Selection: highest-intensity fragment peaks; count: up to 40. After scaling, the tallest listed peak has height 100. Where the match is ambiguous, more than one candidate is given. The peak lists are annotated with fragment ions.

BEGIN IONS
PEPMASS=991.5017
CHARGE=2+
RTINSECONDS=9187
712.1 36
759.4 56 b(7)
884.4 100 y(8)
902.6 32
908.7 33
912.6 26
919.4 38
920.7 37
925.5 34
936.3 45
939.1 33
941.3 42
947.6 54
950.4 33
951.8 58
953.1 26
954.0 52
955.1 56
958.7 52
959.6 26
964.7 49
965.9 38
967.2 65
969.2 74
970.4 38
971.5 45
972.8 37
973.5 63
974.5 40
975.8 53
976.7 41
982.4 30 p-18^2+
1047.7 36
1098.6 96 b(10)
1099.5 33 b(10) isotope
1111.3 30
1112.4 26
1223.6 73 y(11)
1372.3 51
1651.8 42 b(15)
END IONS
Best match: FMPAAQLPELPDVELPTN (60%)
Observed mass: 1980.989 Da

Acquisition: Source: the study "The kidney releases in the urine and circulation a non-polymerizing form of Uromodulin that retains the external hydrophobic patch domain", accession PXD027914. This sample is of Homo sapiens origin. Immunoprecipitation with anti-THP+EHP antibody; urea denaturation, TCEP reduction, chloroacetamide alkylation, PNGase F deglycosylation, trypsin/LysC or chymotrypsin digestion, C18 cleanup; Orbitrap Fusion Lumos (CID or EThcD) or Exploris 480 with FAIMS. Sample conditions: method: Orbitrap Fusion Lumos, chymotrypsin digest, CID. Digestion of the proteins employed chymotrypsin. Fragmentation | CID. Fragment tolerance: 0.5 m/z.